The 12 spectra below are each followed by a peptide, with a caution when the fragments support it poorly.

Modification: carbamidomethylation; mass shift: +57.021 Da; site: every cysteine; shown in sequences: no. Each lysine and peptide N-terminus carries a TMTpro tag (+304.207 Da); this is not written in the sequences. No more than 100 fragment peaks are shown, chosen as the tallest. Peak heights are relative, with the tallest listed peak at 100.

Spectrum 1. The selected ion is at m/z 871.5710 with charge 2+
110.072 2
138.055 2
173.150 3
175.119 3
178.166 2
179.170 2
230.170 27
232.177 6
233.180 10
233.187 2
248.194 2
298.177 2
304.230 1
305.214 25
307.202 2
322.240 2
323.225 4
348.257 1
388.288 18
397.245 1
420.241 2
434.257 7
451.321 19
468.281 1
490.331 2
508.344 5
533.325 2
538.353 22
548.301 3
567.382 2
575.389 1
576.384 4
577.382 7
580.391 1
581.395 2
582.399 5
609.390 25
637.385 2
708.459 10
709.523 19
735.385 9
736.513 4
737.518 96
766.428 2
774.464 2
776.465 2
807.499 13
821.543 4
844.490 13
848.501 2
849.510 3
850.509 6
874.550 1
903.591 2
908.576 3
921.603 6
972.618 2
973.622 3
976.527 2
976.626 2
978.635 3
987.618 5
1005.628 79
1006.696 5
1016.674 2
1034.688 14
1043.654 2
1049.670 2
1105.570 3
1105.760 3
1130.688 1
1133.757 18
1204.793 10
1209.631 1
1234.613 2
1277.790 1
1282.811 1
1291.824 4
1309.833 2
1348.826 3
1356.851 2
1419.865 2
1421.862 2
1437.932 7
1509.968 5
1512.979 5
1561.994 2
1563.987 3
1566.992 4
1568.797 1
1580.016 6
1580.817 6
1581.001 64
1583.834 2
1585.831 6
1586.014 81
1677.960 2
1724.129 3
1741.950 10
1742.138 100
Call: KPSLVASK 0.99
Precursor error: -0.5 ppm | Share of listed intensity explained: 52% | Source protein: cAMP-regulated phosphoprotein 19 (ARPP19, P56211) | Position in protein: 102-109 | Order not shown by the fragments: none
Fragment ions: {"internal-PSL": 298.177, "whole tag": 305.214, "internal-PSLV": 397.245, "y(1)": 451.321, "internal-PSLVA": 468.281, "y(2)": 538.353, "b(5)^2": 567.382, "y(3)": 609.390, "y(4)": 708.459, "a(1)": 709.523, "b(1)": 737.518, "y(5)": 821.543, "b(3)-H2O": 903.591, "y(6)": 908.576, "b(3)": 921.603, "y(7)-H2O": 987.618, "y(7)": 1005.628, "a(4)": 1006.696, "b(4)-H2O": 1016.674, "b(4)": 1034.688, "a(5)": 1105.760, "b(5)": 1133.757, "b(6)": 1204.793, "b(7)": 1291.824, "p": 1742.138}

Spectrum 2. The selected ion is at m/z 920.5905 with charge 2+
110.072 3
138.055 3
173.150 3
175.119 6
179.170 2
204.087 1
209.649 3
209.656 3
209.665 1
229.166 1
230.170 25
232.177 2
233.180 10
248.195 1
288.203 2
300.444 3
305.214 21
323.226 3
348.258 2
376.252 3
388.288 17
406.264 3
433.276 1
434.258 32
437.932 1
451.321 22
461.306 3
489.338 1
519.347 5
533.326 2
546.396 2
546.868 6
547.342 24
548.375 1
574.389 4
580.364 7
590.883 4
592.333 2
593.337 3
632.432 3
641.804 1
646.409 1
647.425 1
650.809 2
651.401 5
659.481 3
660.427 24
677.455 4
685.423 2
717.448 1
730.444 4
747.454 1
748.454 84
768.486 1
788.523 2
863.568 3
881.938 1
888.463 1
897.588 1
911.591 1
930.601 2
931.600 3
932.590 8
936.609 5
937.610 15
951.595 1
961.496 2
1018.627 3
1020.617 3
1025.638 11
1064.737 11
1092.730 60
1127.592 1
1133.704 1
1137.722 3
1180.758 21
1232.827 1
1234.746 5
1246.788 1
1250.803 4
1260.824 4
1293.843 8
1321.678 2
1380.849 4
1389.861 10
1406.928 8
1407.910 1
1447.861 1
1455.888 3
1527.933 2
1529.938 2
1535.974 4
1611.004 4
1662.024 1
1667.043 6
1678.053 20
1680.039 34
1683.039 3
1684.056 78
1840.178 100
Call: EIIKPAEK 0.99
Precursor error: +0.7 ppm | Share of listed intensity explained: 57% | Source protein: Periostin (POSTN, Q15063) | Position in protein: 490-497 | Order not shown by the fragments: none
Fragment ions: {"whole tag": 305.214, "a(1)": 406.264, "b(1)": 434.258, "y(1)": 451.321, "a(2)": 519.347, "internal-IK": 546.396, "b(4)^2": 546.868, "b(2)": 547.342, "y(2)": 580.364, "y(5)^2": 590.883, "a(3)": 632.432, "y(6)^2": 647.425, "y(3)": 651.401, "internal-IIK": 659.481, "b(3)": 660.427, "y(4)-H2O": 730.444, "y(4)": 748.454, "p-H2O^2": 911.591, "a(4)": 1064.737, "b(4)": 1092.730, "y(5)": 1180.758, "a(6)": 1232.827, "b(6)": 1260.824, "y(6)": 1293.843, "b(7)": 1389.861, "y(7)": 1406.928, "p": 1840.178}

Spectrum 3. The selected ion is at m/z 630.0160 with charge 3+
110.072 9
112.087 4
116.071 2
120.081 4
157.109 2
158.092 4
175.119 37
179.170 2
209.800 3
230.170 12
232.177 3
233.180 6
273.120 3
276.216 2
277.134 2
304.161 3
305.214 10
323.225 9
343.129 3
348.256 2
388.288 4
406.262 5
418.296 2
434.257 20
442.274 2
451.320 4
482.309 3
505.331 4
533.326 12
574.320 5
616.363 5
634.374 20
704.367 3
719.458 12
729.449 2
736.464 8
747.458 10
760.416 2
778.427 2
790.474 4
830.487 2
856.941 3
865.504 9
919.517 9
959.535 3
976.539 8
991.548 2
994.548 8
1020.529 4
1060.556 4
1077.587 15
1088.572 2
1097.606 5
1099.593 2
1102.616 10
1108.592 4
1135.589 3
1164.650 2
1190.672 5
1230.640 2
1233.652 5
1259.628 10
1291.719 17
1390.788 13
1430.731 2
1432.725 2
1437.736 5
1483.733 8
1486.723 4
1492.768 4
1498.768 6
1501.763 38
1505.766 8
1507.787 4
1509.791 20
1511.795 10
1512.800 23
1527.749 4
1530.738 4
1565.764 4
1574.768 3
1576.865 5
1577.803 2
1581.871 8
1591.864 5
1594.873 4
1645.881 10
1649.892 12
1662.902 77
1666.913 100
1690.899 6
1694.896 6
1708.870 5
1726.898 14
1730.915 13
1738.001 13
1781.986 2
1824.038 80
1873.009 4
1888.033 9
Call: EVTIM(ox)EEKER 0.99
Precursor error: -0.4 ppm | Share of listed intensity explained: 26% | Source protein: Titin (TTN, Q8WZ42) | Position in protein: 10646-10655 | Order not shown by the fragments: none
Fragment ions: {"R-NH3 immonium": 112.087, "y(1)-H2O": 157.109, "y(1)-NH3": 158.092, "y(1)": 175.119, "y(2)": 304.161, "whole tag": 305.214, "a(1)": 406.262, "b(1)": 434.257, "a(2)": 505.331, "b(2)": 533.326, "b(3)-H2O": 616.363, "b(3)": 634.374, "a(4)": 719.458, "b(4)-H2O": 729.449, "y(3)": 736.464, "b(4)": 747.458, "y(4)": 865.504, "b(6)-CH4SO": 959.535, "y(5)-H2O": 976.539, "y(5)": 994.548, "y(6)-CH4SO": 1077.587, "y(7)-CH4SO": 1190.672, "y(8)-CH4SO": 1291.719, "y(9)-CH4SO": 1390.788, "p": 1888.033}

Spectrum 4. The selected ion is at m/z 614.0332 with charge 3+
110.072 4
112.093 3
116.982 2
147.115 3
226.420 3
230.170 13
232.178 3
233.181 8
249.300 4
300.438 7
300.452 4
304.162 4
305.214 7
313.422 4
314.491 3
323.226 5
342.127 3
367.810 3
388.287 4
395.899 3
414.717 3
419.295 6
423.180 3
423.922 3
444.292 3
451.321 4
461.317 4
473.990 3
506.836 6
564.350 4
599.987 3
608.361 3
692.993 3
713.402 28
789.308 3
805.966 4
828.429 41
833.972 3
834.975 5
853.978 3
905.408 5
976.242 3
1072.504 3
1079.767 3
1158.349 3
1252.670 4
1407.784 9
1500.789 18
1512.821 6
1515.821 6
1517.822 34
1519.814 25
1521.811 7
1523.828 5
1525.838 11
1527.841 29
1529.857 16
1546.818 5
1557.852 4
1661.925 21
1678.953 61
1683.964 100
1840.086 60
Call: RHDDKEK 0.90
Precursor error: -0.4 ppm | Share of listed intensity explained: 25% | Source protein: Sorbin and SH3 domain-containing protein 1 (SORBS1, Q9BX66) | Position in protein: 733-739 | Order not shown by the fragments: H2-D3, K5-E6
Fragment ions: {"H immonium": 110.072, "whole tag": 305.214, "b(4)^2": 414.717, "y(1)": 451.321, "b(1)": 461.317, "y(3)^2": 506.836, "y(4)^2": 564.350, "p-NH3^3": 608.361, "b(3)": 713.402, "b(4)": 828.429, "p": 1840.086}

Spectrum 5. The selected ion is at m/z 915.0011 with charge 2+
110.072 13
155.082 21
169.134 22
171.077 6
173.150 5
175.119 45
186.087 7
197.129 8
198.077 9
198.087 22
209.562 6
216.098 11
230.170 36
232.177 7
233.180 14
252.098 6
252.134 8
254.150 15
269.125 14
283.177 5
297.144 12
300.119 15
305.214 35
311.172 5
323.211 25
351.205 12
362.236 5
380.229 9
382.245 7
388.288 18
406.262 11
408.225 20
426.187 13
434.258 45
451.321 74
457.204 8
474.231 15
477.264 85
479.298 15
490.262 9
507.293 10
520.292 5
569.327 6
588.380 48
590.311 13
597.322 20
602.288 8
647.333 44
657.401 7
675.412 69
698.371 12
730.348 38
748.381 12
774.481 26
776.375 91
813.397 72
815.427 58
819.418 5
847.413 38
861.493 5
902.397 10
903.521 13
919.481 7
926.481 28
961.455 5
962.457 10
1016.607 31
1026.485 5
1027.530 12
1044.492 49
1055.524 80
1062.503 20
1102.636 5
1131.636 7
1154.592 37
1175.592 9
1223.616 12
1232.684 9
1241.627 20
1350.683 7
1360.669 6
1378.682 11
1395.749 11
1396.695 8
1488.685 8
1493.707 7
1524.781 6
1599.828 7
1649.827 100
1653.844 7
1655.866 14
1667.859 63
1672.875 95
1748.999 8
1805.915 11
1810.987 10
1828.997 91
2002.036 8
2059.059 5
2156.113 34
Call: EYTDLEVSHK 0.99
Precursor error: +0.7 ppm | Share of listed intensity explained: 37% | Source protein: Reticulon-4 (RTN4, Q9NQC3) | Position in protein: 888-897 | Order not shown by the fragments: none
Fragment ions: {"H immonium": 110.072, "whole tag": 305.214, "a(1)": 406.262, "b(1)": 434.258, "y(1)": 451.321, "a(2)": 569.327, "y(2)": 588.380, "b(2)": 597.322, "y(3)-H2O": 657.401, "y(3)": 675.412, "b(3)": 698.371, "y(4)": 774.481, "b(4)": 813.397, "y(5)": 903.521, "b(5)": 926.481, "y(6)": 1016.607, "a(6)": 1027.530, "b(6)": 1055.524, "y(7)": 1131.636, "b(7)": 1154.592, "b(8)-H2O": 1223.616, "y(8)": 1232.684, "b(8)": 1241.627, "a(9)": 1350.683, "b(9)-H2O": 1360.669, "b(9)": 1378.682, "y(9)": 1395.749, "p": 1828.997}

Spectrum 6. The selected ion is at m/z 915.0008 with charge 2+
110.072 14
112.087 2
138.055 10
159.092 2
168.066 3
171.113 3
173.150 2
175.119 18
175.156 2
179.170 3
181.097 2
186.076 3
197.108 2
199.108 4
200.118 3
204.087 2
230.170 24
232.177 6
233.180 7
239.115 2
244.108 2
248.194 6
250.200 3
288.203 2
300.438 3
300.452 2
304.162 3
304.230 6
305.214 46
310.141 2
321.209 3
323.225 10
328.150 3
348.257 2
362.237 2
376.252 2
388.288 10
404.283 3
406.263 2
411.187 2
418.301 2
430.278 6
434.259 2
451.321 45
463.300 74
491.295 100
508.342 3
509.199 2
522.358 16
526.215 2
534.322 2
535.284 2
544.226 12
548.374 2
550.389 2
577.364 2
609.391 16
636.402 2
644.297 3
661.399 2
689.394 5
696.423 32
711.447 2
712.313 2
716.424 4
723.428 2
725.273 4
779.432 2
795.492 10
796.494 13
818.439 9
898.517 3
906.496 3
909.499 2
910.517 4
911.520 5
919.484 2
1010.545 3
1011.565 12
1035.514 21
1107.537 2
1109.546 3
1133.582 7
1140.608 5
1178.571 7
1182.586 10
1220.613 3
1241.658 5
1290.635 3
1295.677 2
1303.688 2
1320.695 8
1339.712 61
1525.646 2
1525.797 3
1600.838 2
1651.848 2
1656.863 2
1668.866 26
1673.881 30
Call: WPTETDVSSAK 0.99
Precursor error: +0.4 ppm | Share of listed intensity explained: 51% | Source protein: Microtubule-associated protein 4 (MAP4, P27816) | Position in protein: 322-332 | Order not shown by the fragments: none
Fragment ions: {"W immonium": 159.092, "internal-PT-CO": 171.113, "internal-PT-H2O": 181.097, "internal-PT": 199.108, "whole tag": 305.214, "internal-PTE-H2O": 310.141, "internal-PTE": 328.150, "y(1)": 451.321, "a(1)": 463.300, "b(1)": 491.295, "y(2)": 522.358, "internal-PTETD": 544.226, "y(3)": 609.391, "a(3)": 661.399, "b(3)": 689.394, "y(4)": 696.423, "y(5)": 795.492, "b(4)": 818.439, "p-NH3^2": 906.496, "y(6)": 910.517, "y(6) M+1": 911.520, "b(5)": 919.484, "y(7)": 1011.565, "b(7)": 1133.582, "y(8)": 1140.608, "b(8)": 1220.613, "y(9)": 1241.658, "y(10)-H2O": 1320.695}

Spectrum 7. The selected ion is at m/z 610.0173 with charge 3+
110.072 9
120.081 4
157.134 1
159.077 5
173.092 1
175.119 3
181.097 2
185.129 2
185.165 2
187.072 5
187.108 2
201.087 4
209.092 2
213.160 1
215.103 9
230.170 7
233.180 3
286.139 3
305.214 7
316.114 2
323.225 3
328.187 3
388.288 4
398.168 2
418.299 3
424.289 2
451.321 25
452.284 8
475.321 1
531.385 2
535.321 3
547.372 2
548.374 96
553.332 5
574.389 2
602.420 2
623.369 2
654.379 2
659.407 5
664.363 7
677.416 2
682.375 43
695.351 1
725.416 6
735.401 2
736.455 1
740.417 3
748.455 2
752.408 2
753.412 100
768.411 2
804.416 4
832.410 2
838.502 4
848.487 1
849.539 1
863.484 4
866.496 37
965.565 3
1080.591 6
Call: FTEAIVDAEPK 0.99
Precursor error: +1.4 ppm | Share of listed intensity explained: 87% | Source protein: Target of Nesh-SH3 (ABI3BP, Q7Z7G0) | Position in protein: 81-91 | Order not shown by the fragments: none
Fragment ions: {"F immonium": 120.081, "internal-AI-CO": 157.134, "internal-DA-CO": 159.077, "internal-EA-CO": 173.092, "internal-AI": 185.129, "internal-IV-CO": 185.165, "internal-DA": 187.072, "internal-VD-CO": 187.108, "internal-EA": 201.087, "internal-IV": 213.160, "internal-VD": 215.103, "internal-VDA": 286.139, "whole tag": 305.214, "internal-DAE": 316.114, "internal-IVD": 328.187, "a(1)": 424.289, "y(1)": 451.321, "b(1)": 452.284, "b(2)-H2O": 535.321, "y(2)": 548.374, "b(2)": 553.332, "a(3)": 654.379, "y(3)-H2O": 659.407, "b(3)-H2O": 664.363, "y(3)": 677.416, "b(3)": 682.375, "a(4)": 725.416, "b(4)-H2O": 735.401, "y(4)": 748.455, "b(4)": 753.412, "a(5)": 838.502, "b(5)-H2O": 848.487, "y(5)": 863.484, "b(5)": 866.496, "b(6)": 965.565, "b(7)": 1080.591}

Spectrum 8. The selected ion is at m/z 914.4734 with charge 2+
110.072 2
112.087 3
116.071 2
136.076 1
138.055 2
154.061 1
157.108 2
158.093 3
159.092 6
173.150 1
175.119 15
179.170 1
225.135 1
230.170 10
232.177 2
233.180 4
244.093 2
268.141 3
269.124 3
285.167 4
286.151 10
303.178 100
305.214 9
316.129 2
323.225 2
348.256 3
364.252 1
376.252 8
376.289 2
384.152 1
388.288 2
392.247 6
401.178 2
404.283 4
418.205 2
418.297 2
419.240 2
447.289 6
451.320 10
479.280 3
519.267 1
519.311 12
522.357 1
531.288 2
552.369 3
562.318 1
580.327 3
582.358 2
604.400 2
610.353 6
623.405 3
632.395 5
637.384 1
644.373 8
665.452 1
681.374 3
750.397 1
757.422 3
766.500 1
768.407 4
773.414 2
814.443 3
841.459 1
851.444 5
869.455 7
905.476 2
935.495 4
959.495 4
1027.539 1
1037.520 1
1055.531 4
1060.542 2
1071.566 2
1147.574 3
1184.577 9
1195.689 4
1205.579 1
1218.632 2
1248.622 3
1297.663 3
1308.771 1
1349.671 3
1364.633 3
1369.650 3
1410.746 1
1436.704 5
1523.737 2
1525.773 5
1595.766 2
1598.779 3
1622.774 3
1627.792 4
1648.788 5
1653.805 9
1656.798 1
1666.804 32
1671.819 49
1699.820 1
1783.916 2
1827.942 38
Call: SSTTSTWELLDQR 0.99
Precursor error: -0.7 ppm | Share of listed intensity explained: 53% | Source protein: Probable cysteine--tRNA ligase, mitochondrial (CARS2, Q9HA77) | Position in protein: 544-556 | Order not shown by the fragments: none
Fragment ions: {"R-NH3 immonium": 112.087, "y(1)-H2O": 157.108, "y(1)-NH3": 158.093, "W immonium": 159.092, "y(1)": 175.119, "internal-DQ": 244.093, "y(2)-H2O": 285.167, "y(2)-NH3": 286.151, "y(2)": 303.178, "whole tag": 305.214, "internal-WE": 316.129, "a(1)": 364.252, "b(1)": 392.247, "y(3)-NH3": 401.178, "y(3)": 418.205, "b(2)": 479.280, "y(4)": 531.288, "b(3)-H2O": 562.318, "b(3)": 580.327, "y(5)": 644.373, "b(4)": 681.374, "b(5)-H2O": 750.397, "b(5)": 768.407, "y(6)": 773.414, "a(6)": 841.459, "b(6)-H2O": 851.444, "b(6)": 869.455, "p-H2O^2": 905.476, "y(7)": 959.495, "a(7)": 1027.539, "b(7)-H2O": 1037.520, "b(7)": 1055.531, "y(8)": 1060.542, "y(9)": 1147.574, "b(8)": 1184.577, "y(10)": 1248.622, "b(9)": 1297.663, "y(11)": 1349.671, "b(10)": 1410.746, "y(12)": 1436.704, "b(11)": 1525.773, "p": 1827.942}

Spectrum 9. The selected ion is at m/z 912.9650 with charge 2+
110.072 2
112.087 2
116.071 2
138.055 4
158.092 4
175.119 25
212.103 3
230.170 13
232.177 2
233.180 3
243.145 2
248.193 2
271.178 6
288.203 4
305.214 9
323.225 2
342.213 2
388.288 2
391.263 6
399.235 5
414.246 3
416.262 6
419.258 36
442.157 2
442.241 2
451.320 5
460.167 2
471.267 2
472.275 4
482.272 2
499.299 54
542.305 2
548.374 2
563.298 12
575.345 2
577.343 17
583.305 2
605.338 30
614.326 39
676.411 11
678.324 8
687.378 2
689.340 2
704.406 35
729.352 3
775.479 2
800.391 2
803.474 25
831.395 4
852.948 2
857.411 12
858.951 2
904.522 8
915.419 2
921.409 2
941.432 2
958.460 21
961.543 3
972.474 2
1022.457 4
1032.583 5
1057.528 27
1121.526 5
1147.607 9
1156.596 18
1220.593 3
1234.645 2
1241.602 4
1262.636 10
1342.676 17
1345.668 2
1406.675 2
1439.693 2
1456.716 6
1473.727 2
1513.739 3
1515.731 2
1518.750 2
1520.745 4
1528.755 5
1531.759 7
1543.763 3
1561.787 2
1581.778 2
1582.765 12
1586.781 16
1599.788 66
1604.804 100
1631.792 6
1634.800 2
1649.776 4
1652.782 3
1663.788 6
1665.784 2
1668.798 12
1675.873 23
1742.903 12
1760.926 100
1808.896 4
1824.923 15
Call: NWVVTGADDM(ox)QIR 0.99
Precursor error: -0.3 ppm | Share of listed intensity explained: 51% | Source protein: Coatomer subunit beta' (COPB2, P35606) | Position in protein: 70-82 | Order not shown by the fragments: none
Fragment ions: {"R-NH3 immonium": 112.087, "y(1)-NH3": 158.092, "y(1)": 175.119, "y(2)-NH3": 271.178, "y(2)": 288.203, "whole tag": 305.214, "a(1)": 391.263, "y(3)-NH3": 399.235, "y(3)": 416.262, "b(1)": 419.258, "y(4)-CH4SO": 499.299, "y(4)": 563.298, "a(2)": 577.343, "b(2)": 605.338, "y(5)-CH4SO": 614.326, "a(3)": 676.411, "y(5)": 678.324, "b(3)-NH3": 687.378, "b(3)": 704.406, "y(6)-CH4SO": 729.352, "a(4)": 775.479, "y(7)-CH4SO": 800.391, "b(4)": 803.474, "y(8)-CH4SO": 857.411, "b(5)": 904.522, "y(8)": 921.409, "y(9)-CH4SO": 958.460, "b(6)": 961.543, "y(9)": 1022.457, "b(7)": 1032.583, "y(10)-CH4SO": 1057.528, "y(10)": 1121.526, "b(8)": 1147.607, "y(11)-CH4SO": 1156.596, "y(11)": 1220.593, "a(9)": 1234.645, "b(9)": 1262.636, "y(12)-CH4SO": 1342.676, "b(10)-CH4SO": 1345.668, "y(12)": 1406.675, "b(11)-CH4SO": 1473.727, "p": 1824.923}

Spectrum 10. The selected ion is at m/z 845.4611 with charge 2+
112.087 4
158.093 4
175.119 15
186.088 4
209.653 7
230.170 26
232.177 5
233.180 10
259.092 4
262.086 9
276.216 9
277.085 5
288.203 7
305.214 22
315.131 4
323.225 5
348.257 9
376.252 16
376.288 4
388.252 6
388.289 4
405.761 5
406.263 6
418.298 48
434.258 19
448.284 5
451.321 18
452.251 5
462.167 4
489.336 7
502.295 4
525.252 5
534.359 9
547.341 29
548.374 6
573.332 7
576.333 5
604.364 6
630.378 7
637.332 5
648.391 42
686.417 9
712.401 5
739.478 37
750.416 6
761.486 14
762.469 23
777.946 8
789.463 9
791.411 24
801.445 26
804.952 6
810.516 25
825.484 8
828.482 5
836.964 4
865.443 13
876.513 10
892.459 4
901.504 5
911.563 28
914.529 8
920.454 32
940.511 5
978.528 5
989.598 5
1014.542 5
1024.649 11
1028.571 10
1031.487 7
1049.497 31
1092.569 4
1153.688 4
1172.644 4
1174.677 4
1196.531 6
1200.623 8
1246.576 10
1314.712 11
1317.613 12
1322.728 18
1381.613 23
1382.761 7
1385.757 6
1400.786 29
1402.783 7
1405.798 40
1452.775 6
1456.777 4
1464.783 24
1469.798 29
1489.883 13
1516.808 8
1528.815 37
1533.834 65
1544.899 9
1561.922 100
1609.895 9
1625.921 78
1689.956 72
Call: M(ox)NALDLNM(ox)K 0.90
Precursor error: -0.6 ppm | Share of listed intensity explained: 14% | Source protein: Heme oxygenase 2 (HMOX2, P30519) | Position in protein: 206-214 | Order not shown by the fragments: N2-A3
Fragment ions: {"whole tag": 305.214, "y(1)": 451.321, "b(1)": 452.251, "b(2)-CH4SO": 502.295, "y(2)-CH4SO": 534.359, "b(3)-CH4SO": 573.332, "b(3)": 637.332, "b(4)-CH4SO": 686.417, "y(3)": 712.401, "b(4)": 750.416, "y(4)-CH4SO": 761.486, "b(5)-CH4SO": 801.445, "y(4)": 825.484, "b(5)": 865.443, "y(5)-CH4SO": 876.513, "b(6)-CH4SO": 914.529, "y(5)": 940.511, "b(6)": 978.528, "y(6)-CH4SO": 989.598, "b(7)-CH4SO": 1028.571, "b(7)": 1092.569, "y(8)-CH4SO": 1174.677}

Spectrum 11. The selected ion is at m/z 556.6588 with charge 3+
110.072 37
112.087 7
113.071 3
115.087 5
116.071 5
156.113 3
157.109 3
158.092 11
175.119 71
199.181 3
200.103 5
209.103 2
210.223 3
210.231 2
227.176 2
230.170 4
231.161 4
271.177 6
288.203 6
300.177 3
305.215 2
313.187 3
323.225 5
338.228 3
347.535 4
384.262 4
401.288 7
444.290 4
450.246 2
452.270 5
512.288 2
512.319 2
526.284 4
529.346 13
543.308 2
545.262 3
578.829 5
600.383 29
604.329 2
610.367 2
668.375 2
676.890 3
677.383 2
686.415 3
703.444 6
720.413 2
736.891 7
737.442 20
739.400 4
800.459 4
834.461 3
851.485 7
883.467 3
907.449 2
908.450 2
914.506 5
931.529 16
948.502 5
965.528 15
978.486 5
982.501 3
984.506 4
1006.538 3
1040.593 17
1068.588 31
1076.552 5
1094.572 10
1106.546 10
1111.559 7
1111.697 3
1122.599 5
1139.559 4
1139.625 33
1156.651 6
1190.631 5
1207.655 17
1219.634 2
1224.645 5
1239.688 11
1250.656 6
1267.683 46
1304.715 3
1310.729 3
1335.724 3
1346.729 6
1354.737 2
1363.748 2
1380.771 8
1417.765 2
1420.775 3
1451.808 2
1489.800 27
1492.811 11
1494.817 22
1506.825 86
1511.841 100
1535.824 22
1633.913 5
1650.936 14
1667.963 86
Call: RLENNHAQLLR 0.99
Precursor error: -0.4 ppm | Share of listed intensity explained: 57% | Source protein: Caveolae-associated protein 2 (CAVIN2, O95810) | Position in protein: 141-151 | Order not shown by the fragments: none
Fragment ions: {"H immonium": 110.072, "R-NH3 immonium": 112.087, "y(1)-H2O": 157.109, "y(1)-NH3": 158.092, "y(1)": 175.119, "internal-LL-CO": 199.181, "internal-AQ": 200.103, "internal-HA": 209.103, "internal-LL": 227.176, "b(1)^2": 231.161, "y(2)-NH3": 271.177, "y(2)": 288.203, "whole tag": 305.215, "internal-AQL": 313.187, "y(3)-NH3": 384.262, "y(3)": 401.288, "internal-HAQL": 450.246, "y(4)-NH3": 512.319, "b(6)-NH3^2": 526.284, "y(4)": 529.346, "y(5)": 600.383, "y(10)^2": 604.329, "b(3)-NH3": 686.415, "b(3)": 703.444, "y(6)-NH3": 720.413, "y(6)": 737.442, "b(4)-NH3": 800.459, "y(7)-NH3": 834.461, "y(7)": 851.485, "b(5)-NH3": 914.506, "b(5)": 931.529, "y(8)-NH3": 948.502, "y(8)": 965.528, "a(6)": 1040.593, "b(6)": 1068.588, "y(9)-H2O": 1076.552, "y(9)": 1094.572, "b(7)-NH3": 1122.599, "b(7)": 1139.625, "y(10)-NH3": 1190.631, "y(10)": 1207.655, "a(8)": 1239.688, "b(8)-NH3": 1250.656, "b(8)": 1267.683, "b(9)-NH3": 1363.748, "b(9)": 1380.771, "p": 1667.963}

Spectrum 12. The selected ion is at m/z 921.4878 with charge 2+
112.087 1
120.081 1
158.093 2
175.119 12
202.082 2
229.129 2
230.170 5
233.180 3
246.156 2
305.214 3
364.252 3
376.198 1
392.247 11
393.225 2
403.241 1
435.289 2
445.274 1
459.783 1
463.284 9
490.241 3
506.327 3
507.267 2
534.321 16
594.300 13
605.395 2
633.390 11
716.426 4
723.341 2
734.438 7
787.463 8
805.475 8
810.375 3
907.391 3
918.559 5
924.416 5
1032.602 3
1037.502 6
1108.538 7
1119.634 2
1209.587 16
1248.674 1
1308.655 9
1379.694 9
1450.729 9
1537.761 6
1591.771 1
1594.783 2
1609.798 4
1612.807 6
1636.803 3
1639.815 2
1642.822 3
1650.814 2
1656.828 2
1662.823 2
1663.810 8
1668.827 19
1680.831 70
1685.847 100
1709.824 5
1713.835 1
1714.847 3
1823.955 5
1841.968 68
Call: ASAPHGPLDMAPFAR 0.75 or SAAPHGPLDMAPFAR 0.10
Fragment ions, taking the likeliest candidate: {"R-NH3 immonium": 112.087, "F immonium": 120.081, "y(1)-NH3": 158.093, "y(1)": 175.119, "y(2)-NH3": 229.129, "y(2)": 246.156, "whole tag": 305.214, "y(3)-NH3": 376.198, "y(3)": 393.225, "a(2)": 435.289, "b(2)-H2O": 445.274, "b(2)": 463.284, "a(3)": 506.327, "b(3)": 534.321, "y(12)": 1308.655, "y(13)": 1379.694, "p": 1841.968}

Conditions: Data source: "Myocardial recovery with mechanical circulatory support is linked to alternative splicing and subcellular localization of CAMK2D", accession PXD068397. Sampled organism(s): Homo sapiens. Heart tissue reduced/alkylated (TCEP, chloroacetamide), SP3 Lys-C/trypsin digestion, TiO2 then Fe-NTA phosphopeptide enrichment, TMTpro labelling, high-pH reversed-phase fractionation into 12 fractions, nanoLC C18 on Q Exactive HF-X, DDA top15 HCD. Protease used: trypsin. What were the spectra measured on? Q Exactive HF-X. The software merged each recognised isotope cluster into one peak at charge 1.